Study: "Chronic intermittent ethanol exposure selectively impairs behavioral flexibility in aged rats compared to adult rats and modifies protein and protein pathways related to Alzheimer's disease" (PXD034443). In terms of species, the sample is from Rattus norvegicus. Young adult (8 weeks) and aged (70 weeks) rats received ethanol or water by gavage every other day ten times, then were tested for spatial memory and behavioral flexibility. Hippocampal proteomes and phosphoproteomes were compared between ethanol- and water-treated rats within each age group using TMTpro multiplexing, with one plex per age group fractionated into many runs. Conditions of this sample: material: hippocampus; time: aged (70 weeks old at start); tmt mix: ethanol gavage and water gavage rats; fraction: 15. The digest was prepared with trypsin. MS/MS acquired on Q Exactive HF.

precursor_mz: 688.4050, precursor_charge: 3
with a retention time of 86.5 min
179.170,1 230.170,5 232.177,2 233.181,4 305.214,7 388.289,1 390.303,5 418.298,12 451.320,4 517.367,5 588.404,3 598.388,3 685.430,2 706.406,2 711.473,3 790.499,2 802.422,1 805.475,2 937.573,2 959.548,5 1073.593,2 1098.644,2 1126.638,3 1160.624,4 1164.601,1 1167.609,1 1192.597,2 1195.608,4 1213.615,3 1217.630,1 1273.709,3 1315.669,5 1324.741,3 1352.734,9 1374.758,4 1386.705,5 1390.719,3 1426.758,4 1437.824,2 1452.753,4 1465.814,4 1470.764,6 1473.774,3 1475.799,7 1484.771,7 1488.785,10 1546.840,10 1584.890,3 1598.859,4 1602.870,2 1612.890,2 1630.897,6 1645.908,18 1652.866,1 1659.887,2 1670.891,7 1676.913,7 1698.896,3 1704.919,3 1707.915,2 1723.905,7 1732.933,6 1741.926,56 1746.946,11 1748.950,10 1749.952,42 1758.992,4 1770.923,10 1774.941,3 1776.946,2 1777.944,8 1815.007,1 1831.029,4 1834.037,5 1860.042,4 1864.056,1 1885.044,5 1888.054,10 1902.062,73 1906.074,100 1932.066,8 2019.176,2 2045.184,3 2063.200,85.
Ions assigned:
* 451.320 = y1 +K(tmtpro)
* 598.388 = y2 +F
* 711.473 = y3 +L
* 959.548 = y5 +PE(na)
* 1073.593 = y6 +N
* 1160.624 = y7 +S
* 1273.709 = y8 +L
* 1374.758 = y9 +T
* 1475.799 = y10 +T
* 1546.840 = y11 +A
* 1645.908 = y12 +V
* 418.298 = b1 +(tmtpro)-I
* 517.367 = b2 +V
* 588.404 = b3 +A
* 790.499 = b5 +TT
* 1352.734 = b10
* 1465.814 = b11 +L
* 1612.890 = b12 +F
* 390.303 = a1
* 1324.741 = a10
* 1437.824 = a11
* 1584.890 = a12
* 2063.200 = prec
* 305.214 = cleaved tag
Leading candidate: (tmtpro)-IVATTLSNPELFK(tmtpro) plus a sodium ion in place of a proton (+21.982 Da), site not determined (confidence 40%)